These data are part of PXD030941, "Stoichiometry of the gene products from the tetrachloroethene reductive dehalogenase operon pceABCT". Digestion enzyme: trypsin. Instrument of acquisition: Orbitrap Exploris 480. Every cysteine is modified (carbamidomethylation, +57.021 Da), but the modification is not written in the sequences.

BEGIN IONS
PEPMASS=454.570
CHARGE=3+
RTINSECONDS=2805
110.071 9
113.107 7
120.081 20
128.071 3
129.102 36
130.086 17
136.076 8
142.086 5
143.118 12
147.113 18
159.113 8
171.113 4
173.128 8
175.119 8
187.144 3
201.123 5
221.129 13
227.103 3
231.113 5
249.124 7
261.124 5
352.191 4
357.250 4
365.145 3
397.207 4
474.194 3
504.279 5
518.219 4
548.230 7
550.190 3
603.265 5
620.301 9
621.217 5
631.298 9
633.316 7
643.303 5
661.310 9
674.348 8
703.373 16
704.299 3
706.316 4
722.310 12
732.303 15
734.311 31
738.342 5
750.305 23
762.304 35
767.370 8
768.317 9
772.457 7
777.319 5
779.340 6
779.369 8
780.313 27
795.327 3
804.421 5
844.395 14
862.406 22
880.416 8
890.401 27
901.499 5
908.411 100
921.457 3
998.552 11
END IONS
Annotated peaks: y1 = 147.113, y3 = 357.250, y7 = 772.457, y8 = 901.499, y9 = 998.552, b2 = 249.124, y1-18 = 129.102, y1-17 = 130.086, b2-18 = 231.113, a2 = 221.129, imm F = 120.081
Interpretation: TFDPEAN(+0.98)KTPIK
Certainty: 80%
Alternatives: something else, 20%
Neutral mass: 1360.688 Da